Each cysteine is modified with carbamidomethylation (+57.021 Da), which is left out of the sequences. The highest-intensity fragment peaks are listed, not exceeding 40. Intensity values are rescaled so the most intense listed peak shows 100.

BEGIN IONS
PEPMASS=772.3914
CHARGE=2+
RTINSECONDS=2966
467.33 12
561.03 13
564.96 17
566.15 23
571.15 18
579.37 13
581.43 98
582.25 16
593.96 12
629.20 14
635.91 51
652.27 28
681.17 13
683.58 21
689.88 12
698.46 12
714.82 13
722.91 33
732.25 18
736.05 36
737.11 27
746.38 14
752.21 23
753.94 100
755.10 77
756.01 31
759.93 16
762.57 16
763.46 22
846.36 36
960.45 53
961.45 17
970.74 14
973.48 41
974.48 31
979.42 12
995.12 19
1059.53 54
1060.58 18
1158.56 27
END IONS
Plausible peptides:
- EAGQVVNPALEAMSK (prob. 90%)
Elemental formula: C65H110N18O23S
Bonds covered: 5 of 14
Measured neutral mass: 1542.768 Da
Residues the ladder does not order: E1-Q4, P8-L10, E11-K15
Fragment assignments: b6-H2O at 566.15 | precursor-H2O++ at 763.46 | y8 at 846.36 | y9 at 960.45 | b10 at 979.42 | y10 at 1059.53 | y10 isotope at 1060.58 | y11 at 1158.56

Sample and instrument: Peptides were produced with trypsin as the protease. MS/MS fragmentation: CID. Fragment m/z values are accurate only to about 0.5.